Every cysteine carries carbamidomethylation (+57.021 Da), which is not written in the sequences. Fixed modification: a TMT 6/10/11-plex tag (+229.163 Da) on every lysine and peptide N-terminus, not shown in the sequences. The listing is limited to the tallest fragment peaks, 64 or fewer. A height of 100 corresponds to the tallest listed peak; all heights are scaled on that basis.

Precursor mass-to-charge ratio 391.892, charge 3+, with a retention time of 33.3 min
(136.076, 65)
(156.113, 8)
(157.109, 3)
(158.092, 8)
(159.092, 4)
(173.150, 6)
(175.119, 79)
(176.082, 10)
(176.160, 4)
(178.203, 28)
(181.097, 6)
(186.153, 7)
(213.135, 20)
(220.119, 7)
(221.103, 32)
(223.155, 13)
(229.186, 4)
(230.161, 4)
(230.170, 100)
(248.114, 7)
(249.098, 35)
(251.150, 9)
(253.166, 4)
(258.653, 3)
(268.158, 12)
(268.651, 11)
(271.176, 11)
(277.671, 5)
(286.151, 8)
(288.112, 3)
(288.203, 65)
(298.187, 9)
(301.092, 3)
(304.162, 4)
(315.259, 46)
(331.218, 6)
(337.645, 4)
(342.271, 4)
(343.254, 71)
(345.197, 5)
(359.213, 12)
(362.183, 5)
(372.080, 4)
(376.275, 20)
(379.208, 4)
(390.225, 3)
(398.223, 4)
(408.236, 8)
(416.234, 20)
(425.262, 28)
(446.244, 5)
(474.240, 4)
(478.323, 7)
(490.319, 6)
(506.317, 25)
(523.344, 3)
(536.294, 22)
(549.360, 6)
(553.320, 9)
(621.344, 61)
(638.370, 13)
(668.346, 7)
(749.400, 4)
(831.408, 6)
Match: LYDQHIR (confident, 99%)
Formula: C50[13C]4H85N14[15N]O14 | Calculated mass: 1172.6505 Da | Bond coverage: 6 of 6 | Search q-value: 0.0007 | Neutral mass: 1172.654 Da | Residues the ladder does not order: none
Ion assignments:
(136.076, 65) imm Y
(156.113, 8) none
(157.109, 3) y1-18
(158.092, 8) y1-17
(159.092, 4) none
(173.150, 6) none
(175.119, 79) y1
(176.082, 10) none
(176.160, 4) none
(178.203, 28) none
(181.097, 6) none
(186.153, 7) none
(213.135, 20) y3(2+)
(220.119, 7) none
(221.103, 32) none
(223.155, 13) internal-HI-28
(229.186, 4) none
(230.161, 4) none
(230.170, 100) intact tag
(248.114, 7) none
(249.098, 35) none
(251.150, 9) internal-HI
(253.166, 4) none
(258.653, 3) none
(268.158, 12) none
(268.651, 11) y4-17(2+)
(271.176, 11) y2-17
(277.671, 5) none
(286.151, 8) none
(288.112, 3) none
(288.203, 65) y2
(298.187, 9) none
(301.092, 3) none
(304.162, 4) none
(315.259, 46) a1
(331.218, 6) none
(337.645, 4) none
(342.271, 4) none
(343.254, 71) b1
(345.197, 5) none
(359.213, 12) none
(362.183, 5) none
(372.080, 4) none
(376.275, 20) none
(379.208, 4) internal-QHI
(390.225, 3) none
(398.223, 4) none
(408.236, 8) y3-17
(416.234, 20) none
(425.262, 28) y3
(446.244, 5) none
(474.240, 4) none
(478.323, 7) a2
(490.319, 6) none
(506.317, 25) b2
(523.344, 3) none
(536.294, 22) y4-17
(549.360, 6) none
(553.320, 9) y4
(621.344, 61) b3
(638.370, 13) none
(668.346, 7) y5
(749.400, 4) b4
(831.408, 6) y6

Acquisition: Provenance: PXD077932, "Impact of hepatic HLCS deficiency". Origin (species): Mus musculus. Sample details: run type: fraction series; material: liver; genotype: Hlcs floxed; time: 24 h fasted; tmt mix: eGFP-injected control and iCre-injected Hlcs liver knockout; fraction: 14. Proteolytic enzyme: trypsin. Instrument: Orbitrap Fusion Lumos (fragmentation by HCD).